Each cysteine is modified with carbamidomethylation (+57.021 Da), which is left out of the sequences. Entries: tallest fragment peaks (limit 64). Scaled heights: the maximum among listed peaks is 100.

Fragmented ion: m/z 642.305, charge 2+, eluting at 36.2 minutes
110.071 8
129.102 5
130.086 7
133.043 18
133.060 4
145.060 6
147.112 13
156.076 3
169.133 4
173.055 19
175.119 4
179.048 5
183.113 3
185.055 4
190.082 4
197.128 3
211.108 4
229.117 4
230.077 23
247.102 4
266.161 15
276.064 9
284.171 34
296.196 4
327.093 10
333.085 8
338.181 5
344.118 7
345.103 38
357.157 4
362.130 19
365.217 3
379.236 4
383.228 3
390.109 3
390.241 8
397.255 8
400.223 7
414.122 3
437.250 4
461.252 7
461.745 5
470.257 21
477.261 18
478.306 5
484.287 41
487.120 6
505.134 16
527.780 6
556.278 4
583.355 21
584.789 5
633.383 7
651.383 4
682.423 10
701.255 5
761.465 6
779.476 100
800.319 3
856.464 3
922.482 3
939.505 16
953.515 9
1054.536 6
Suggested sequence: DGGDCPVVSIHK
P(correct): 99%
Also possible: none found
PTMs: only the fixed ones
Elemental formula: C53H86N16O19S
Calculated monoisotopic mass: 1282.5976 Da
Explained intensity: 80%
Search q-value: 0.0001
Protein: Tubby C-terminal domain-containing protein (AXG93_3040s1160, A0A176VZR2)
Position in protein: 61-72
What each peak is:
110.071 8 imm H
129.102 5 y1-18
130.086 7 y1-17
133.043 18 imm C(cam)
133.060 4 unassigned
145.060 6 a2
147.112 13 y1
156.076 3 unassigned
169.133 4 internal PV-28
173.055 19 b2
175.119 4 unassigned
179.048 5 unassigned
183.113 3 unassigned
185.055 4 unassigned
190.082 4 unassigned
197.128 3 internal PV
211.108 4 unassigned
229.117 4 unassigned
230.077 23 b3
247.102 4 unassigned
266.161 15 y2-18
276.064 9 internal DC
284.171 34 y2
296.196 4 internal PVV
327.093 10 b4-18
333.085 8 internal GDC
338.181 5 internal SIH
344.118 7 unassigned
345.103 38 b4
357.157 4 internal CPV
362.130 19 unassigned
365.217 3 unassigned
379.236 4 unassigned
383.228 3 internal PVVS
390.109 3 internal GGDC
390.241 8 y7^2
397.255 8 y3
400.223 7 unassigned
414.122 3 unassigned
437.250 4 internal VSIH
461.252 7 y8-18^2
461.745 5 y8-17^2
470.257 21 y8^2
477.261 18 unassigned
478.306 5 unassigned
484.287 41 y4
487.120 6 b5-18
505.134 16 b5
527.780 6 unassigned
556.278 4 y10^2
583.355 21 y5
584.789 5 y11^2
633.383 7 unassigned
651.383 4 unassigned
682.423 10 y6
701.255 5 b7
761.465 6 y7-18
779.476 100 y7
800.319 3 b8
856.464 3 unassigned
922.482 3 y8-17
939.505 16 y8
953.515 9 unassigned
1054.536 6 y9

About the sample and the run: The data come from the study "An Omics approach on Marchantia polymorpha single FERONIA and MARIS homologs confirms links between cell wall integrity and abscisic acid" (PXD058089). Species of origin: Marchantia polymorpha. Recorded for this sample: run type: fraction series; material: thallus with rhizoids; pooled conditions: Tak-1, Tak-2, Mpfer-1, Mpmri-1; extract: strong cation exchange fractionation; fraction: SCX fraction 5. Cleavage enzyme: trypsin. How were the spectra acquired? On Q Exactive Plus, using HCD.